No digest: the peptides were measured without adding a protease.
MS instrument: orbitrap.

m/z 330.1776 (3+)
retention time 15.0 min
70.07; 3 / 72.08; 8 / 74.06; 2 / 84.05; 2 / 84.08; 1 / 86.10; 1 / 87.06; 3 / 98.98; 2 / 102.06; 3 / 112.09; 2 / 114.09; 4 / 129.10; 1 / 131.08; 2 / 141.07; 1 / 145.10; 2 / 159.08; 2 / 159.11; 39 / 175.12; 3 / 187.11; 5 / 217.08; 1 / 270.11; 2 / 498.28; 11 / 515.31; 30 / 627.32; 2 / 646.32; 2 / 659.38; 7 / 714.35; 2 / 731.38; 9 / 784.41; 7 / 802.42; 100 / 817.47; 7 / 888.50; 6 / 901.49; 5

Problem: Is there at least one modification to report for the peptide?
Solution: No modification to report.

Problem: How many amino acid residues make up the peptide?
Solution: Number of residues: 9.

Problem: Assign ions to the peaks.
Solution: 175.12 y1 +R, 515.31 y4 +PRS, 731.38 y6 +SE, 802.42 y7 +A, 901.49 y8 +V, 187.11 b2 +SV, 498.28 y4-17, 627.32 y5-17, 714.35 y6-17, 784.41 y7-18, 159.11 a2, 217.08 int SE, 70.07 immonium P, 72.08 immonium V, 84.05 immonium E-18, 102.06 immonium E, 112.09 immonium R-17

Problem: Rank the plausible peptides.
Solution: SVASEPRSR (confidence 98%)

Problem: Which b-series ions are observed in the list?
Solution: b2.

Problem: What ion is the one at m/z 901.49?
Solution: m/z 901.49 is due to y8, that is, the last 8 residues (VASEPRSR), charge 1+.